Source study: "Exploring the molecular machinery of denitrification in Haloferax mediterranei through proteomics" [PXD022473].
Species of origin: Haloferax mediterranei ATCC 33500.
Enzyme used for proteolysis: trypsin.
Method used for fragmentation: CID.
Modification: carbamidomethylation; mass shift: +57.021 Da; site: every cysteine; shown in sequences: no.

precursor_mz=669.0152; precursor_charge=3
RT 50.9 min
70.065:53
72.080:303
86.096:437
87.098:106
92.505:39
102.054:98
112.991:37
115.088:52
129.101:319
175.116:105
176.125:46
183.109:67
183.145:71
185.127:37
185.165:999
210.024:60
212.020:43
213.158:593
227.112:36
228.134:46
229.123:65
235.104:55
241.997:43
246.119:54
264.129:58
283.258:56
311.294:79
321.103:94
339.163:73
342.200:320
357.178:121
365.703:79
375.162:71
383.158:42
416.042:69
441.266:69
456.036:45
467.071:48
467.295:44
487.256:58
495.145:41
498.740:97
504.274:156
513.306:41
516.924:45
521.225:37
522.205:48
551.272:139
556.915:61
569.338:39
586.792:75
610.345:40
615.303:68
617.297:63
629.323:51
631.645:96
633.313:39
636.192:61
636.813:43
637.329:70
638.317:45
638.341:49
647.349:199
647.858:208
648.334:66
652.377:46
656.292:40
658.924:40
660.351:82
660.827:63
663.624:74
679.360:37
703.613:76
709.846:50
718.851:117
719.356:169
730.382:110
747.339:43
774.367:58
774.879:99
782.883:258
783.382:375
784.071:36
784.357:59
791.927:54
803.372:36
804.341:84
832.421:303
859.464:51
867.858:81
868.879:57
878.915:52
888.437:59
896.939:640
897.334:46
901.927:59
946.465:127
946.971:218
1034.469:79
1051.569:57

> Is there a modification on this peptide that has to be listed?
No modifications to list.

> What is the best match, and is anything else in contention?
- LVEVQYTAGGEKPEDLTR - confident, 99%

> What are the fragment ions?
70.065 -> imm. P, 72.080 -> imm. V, 86.096 -> imm. L/I, 87.098 -> imm. L/I M+1, 102.054 -> imm. E, 175.116 -> y1, 185.165 -> a2, 213.158 -> b2, 228.134 -> int VQ, 342.200 -> b3, 357.178 -> y6-NH3^2, 441.266 -> b4, 487.256 -> y4-NH3, 504.274 -> y4, 551.272 -> y10^2, 569.338 -> b5, 586.792 -> y11^2, 615.303 -> y5-H2O, 629.323 -> b12-H2O^2, 633.313 -> y5, 637.329 -> y12^2, 638.341 -> b12^2, 709.846 -> y13-H2O^2, 718.851 -> y13^2, 719.356 -> y13^2 M+1, 730.382 -> y6, 774.367 -> y14-NH3^2, 782.883 -> y14^2, 783.382 -> y14^2 M+1, 832.421 -> y15^2, 888.437 -> y16-NH3^2, 896.939 -> y16^2, 946.465 -> y17^2, 946.971 -> y17^2 M+1